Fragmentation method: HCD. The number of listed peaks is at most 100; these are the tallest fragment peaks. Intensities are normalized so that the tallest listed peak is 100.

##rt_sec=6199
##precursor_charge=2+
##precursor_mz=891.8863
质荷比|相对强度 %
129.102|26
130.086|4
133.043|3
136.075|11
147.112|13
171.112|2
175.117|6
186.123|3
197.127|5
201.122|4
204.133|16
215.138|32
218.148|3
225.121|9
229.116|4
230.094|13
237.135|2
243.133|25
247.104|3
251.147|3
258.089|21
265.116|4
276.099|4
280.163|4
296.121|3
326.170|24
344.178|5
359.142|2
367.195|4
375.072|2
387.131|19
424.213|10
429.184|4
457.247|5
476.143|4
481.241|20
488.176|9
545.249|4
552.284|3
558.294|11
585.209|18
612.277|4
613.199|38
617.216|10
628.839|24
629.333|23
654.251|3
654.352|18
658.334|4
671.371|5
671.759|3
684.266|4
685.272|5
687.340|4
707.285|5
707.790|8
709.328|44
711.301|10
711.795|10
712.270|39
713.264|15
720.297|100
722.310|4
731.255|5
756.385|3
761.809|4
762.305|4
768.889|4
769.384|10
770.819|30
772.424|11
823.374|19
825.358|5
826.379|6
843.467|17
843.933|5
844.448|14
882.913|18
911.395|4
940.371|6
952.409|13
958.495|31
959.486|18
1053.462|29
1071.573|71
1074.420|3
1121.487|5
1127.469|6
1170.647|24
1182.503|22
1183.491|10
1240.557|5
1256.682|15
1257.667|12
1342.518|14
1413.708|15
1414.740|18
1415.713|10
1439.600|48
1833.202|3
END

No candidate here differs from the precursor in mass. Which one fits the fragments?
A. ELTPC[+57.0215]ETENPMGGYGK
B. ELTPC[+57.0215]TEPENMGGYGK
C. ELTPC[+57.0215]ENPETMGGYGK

A

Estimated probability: 99%
Ions assigned:
y1-H2O: 129.102
y1-NH3: 130.086
imm(C(cam)): 133.043
imm(Y): 136.075
y1: 147.112
y2-H2O: 186.123
y2: 204.133
a2: 215.138
b2-H2O: 225.121
int PC[+57.0215]-CO: 230.094
b2: 243.133
int PC[+57.0215]: 258.089
b3-H2O: 326.170
b3: 344.178
y3: 367.195
int PC[+57.0215]E: 387.131
y4: 424.213
y5: 481.241
int TPC[+57.0215]E: 488.176
y6: 612.277
int PC[+57.0215]ETE: 617.216
y12 2+: 671.759
y7: 709.328
y13-H2O 2+: 711.301
y13 2+: 720.297
y14-H2O 2+: 761.809
y14-NH3 2+: 762.305
y14 2+: 770.819
y8: 823.374
y9: 952.409
y10: 1053.462
b9: 1074.420
y11: 1182.503
y12: 1342.518
y13: 1439.600